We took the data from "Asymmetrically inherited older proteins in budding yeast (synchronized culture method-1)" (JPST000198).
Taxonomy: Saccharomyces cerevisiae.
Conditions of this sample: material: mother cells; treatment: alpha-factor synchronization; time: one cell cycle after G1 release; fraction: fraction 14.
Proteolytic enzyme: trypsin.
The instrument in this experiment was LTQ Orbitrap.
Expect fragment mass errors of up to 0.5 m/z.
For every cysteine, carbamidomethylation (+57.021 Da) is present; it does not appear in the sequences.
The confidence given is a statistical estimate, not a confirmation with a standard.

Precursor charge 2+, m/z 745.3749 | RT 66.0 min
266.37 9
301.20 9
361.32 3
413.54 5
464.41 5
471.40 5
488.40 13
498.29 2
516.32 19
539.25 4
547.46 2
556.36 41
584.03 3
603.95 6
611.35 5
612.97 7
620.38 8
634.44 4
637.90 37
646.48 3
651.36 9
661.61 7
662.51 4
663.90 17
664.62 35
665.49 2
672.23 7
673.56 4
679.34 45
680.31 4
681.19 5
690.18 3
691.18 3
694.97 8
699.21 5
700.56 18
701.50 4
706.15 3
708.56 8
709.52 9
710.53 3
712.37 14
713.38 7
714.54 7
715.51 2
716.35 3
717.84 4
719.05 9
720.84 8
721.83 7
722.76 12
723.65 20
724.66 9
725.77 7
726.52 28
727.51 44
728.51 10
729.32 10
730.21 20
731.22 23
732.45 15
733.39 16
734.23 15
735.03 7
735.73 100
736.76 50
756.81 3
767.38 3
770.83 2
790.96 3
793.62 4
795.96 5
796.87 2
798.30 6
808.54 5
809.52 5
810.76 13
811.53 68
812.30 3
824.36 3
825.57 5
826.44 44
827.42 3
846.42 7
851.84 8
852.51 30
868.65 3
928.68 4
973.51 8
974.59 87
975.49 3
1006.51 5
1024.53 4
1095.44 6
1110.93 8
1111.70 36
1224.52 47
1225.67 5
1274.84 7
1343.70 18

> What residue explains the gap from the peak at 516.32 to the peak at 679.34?
The distance between the peaks is 163.02, which fits the residue mass of tyrosine (Y), 163.06.

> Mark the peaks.
y2 at 266.37, b4-H2O at 498.29, b4 at 516.32, y9^2 at 556.36, y10^2 at 637.90, y6-H2O at 646.48, a5 at 651.36, y6 at 664.62, y6+i at 665.49, b5 at 679.34, b5+i at 680.31, y7-H2O at 793.62, y7 at 811.53, b6 at 826.44, b6+i at 827.42, y8 at 974.59, y8+i at 975.49, b8-H2O at 1006.51, b8 at 1024.53, y9 at 1111.70, b10 at 1224.52, b10+i at 1225.67

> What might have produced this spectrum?
TNYHYFPTAELK[Label:13C(6)], 99%

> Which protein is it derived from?
Pro-apoptotic serine protease NMA111 (NMA111, P53920), residues 965 to 976.

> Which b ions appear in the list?
b4, b5, b6, b8 and b10.